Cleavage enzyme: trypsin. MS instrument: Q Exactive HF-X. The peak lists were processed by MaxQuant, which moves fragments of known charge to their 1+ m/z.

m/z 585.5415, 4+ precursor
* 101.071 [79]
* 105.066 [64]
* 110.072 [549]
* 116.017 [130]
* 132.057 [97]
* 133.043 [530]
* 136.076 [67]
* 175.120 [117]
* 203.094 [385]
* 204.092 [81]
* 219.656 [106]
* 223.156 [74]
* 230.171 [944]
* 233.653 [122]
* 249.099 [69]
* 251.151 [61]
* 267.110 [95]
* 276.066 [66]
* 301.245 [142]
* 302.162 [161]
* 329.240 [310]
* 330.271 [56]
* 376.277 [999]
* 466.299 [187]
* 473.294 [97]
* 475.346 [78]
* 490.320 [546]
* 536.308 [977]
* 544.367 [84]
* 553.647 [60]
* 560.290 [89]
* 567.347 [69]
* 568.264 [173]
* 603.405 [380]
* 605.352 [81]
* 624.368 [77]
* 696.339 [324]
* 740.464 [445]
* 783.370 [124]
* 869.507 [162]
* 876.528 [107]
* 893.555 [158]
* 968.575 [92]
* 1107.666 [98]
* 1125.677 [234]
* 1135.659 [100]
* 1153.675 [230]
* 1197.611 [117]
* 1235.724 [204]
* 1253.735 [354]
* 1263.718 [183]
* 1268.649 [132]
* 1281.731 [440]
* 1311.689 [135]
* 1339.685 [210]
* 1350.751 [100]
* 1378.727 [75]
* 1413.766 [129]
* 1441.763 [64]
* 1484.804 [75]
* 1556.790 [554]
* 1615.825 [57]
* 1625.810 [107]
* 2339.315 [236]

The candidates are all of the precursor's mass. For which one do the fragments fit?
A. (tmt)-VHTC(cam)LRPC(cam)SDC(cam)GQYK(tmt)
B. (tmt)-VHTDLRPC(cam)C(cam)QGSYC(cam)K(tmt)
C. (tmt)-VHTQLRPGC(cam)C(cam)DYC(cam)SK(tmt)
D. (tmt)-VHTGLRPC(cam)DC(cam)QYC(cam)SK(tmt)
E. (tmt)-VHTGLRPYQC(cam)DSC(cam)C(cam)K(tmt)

Candidate E. A count of matched b and y ions gives 5 for A, 6 for B, 5 for C, 7 for D and 14 for E.

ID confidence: 0.99
Peak annotations: y1 376.28, y2 536.31, y3 696.34, y4 783.37, b1 329.24, b2 466.30, b2^2 233.65, b3 567.35, b4 624.37, b6 893.56, b8 1153.68, b9 1281.73, b10 1441.76, b11 1556.79, b6-NH3 876.53, b8-H2O 1135.66, b9-H2O 1263.72, b12-H2O 1625.81, a1 301.25, a8 1125.68, a9 1253.74, a10 1413.77, internal-C(cam)D 276.07, Imm-Q 101.07, Imm-H 110.07, Imm-C(cam) 133.04, Imm-Y 136.08, whole tag 230.17